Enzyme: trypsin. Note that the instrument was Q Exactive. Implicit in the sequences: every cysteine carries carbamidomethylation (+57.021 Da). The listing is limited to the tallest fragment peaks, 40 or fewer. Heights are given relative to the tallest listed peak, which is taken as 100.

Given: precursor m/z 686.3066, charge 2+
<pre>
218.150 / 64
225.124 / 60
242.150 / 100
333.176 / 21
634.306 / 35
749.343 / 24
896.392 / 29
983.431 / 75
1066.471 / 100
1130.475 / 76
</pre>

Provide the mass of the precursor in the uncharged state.
1370.599 Da. Working: subtract the proton mass 1.00728 from the m/z, then multiply by 2.

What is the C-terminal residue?
K = lysine.

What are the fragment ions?
y2 218.150 | b2-NH3 225.124 | b2 242.150 | y3 333.176 | y6 634.306 | y8 896.392 | y9 983.431 | y10-CH4SO 1066.471 | y10 1130.475

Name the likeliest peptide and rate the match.
  LQM(+15.99)SFDTAEDAK, probability 0.99

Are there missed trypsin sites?
Missed sites: 0.

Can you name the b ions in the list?
b2.

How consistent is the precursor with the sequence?
The theoretical m/z is 686.3085, which gives an error of -2.7 ppm.